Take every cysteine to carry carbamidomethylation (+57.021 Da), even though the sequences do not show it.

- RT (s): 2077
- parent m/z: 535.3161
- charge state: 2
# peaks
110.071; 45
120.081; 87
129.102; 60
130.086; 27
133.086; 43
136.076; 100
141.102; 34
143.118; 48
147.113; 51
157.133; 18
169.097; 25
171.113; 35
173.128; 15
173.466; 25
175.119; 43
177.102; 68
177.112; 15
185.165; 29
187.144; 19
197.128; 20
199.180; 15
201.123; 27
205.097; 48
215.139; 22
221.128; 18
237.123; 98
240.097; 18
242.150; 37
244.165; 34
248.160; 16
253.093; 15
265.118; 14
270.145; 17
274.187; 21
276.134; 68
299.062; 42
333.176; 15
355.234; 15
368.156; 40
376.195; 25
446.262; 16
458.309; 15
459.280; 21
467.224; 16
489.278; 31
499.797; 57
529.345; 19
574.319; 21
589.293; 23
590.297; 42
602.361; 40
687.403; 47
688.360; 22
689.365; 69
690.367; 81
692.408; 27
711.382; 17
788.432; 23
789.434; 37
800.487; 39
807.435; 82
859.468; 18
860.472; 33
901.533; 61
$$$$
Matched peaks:
  147.11 y1 +K
  333.18 y3 +GE
  446.26 y4 +I
  574.32 y5 +Q
  687.40 y6 +I
  800.49 y7 +L
  901.53 y8 +T
  499.80 y9²⁺ +P
  169.10 b2 +AP
  270.15 b3 +T
  129.10 y1-H2O
  130.09 y1-NH3
  141.10 a2
  242.15 a3
Interpretation: APTLIQIGEK
Assignment confidence: almost certain, 99%
Mods: none | Chemical formula: C48H84N12O15 | Precursor mass error: -0.2 ppm | Backbone bonds with an ion: 8 of 9 | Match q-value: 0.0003 | Observed mass: 1068.618 Da

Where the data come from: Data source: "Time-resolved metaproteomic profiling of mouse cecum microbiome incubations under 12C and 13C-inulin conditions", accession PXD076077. Digestion was done with trypsin. MS2 spectra: HCD, acquired on Orbitrap Fusion.